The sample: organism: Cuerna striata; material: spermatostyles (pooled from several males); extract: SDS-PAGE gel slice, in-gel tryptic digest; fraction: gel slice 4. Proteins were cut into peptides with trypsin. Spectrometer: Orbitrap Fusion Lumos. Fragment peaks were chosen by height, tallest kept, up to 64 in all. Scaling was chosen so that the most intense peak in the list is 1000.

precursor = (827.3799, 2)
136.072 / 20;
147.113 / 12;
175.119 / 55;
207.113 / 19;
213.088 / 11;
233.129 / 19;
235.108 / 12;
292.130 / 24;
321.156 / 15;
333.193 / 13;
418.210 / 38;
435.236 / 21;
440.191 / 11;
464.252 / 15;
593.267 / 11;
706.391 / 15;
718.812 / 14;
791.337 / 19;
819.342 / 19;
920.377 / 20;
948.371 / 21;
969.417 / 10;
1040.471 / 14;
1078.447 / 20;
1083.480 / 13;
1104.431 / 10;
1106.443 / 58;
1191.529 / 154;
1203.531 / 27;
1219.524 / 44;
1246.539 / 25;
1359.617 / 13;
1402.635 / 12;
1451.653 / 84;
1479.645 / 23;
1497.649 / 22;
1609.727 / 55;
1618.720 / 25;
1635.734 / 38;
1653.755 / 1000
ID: AYGVYNEETGIPYR with a sodium ion in place of a proton (+21.982 Da) (unlocalised) (90%)
Precursor neutral mass: 1652.745 Da
Interpreted peaks: 175.119 y1, 435.236 y3, 706.391 y6, 235.108 b2, 292.130 b3, 948.371 b8, 1106.443 b10, 1219.524 b11, 1479.645 b13, 321.156 y2-NH3, 418.210 y3-NH3, 1083.480 y9-NH3, 1246.539 y10-NH3, 1402.635 y12-NH3, 207.113 a2, 920.377 a8, 1078.447 a10, 1191.529 a11, 1451.653 a13, 1653.755 p